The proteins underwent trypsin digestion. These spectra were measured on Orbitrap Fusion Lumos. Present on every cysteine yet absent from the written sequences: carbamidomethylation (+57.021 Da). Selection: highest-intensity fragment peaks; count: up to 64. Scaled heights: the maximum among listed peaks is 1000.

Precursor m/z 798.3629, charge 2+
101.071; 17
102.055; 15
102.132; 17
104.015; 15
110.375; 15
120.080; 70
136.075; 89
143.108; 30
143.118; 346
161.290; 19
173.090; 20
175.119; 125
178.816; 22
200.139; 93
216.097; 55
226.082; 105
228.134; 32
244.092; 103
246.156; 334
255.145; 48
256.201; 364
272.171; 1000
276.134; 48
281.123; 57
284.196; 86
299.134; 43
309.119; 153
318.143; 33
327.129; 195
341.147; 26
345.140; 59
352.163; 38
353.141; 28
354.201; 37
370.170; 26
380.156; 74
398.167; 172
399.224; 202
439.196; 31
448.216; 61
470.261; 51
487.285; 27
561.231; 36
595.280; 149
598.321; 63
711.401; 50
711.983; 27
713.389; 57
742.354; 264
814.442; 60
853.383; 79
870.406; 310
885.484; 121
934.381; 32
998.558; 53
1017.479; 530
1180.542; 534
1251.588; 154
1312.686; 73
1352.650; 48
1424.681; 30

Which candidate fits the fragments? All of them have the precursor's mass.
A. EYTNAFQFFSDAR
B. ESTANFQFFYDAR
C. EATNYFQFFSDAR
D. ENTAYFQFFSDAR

Answer: D (ENTAYFQFFSDAR). The number of matched b and y ions is 7 for A, 2 for B, 8 for C and 11 for D.

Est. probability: 0.99
Peak identities: 175.119 [y1]; 246.156 [y2]; 448.216 [y4]; 595.280 [y5]; 742.354 [y6]; 870.406 [y7]; 1017.479 [y8]; 1180.542 [y9]; 1251.588 [y10]; 244.092 [b2]; 345.140 [b3]; 853.383 [y7-NH3]; 226.082 [b2-H2O]; 327.129 [b3-H2O]; 398.167 [b4-H2O]; 561.231 [b5-H2O]; 102.055 [a1]; 216.097 [a2]; 173.090 [int TA]; 276.134 [int FQ]; 439.196 [int YFQ]; 101.071 [Imm-Q]; 120.080 [Imm-F]; 136.075 [Imm-Y]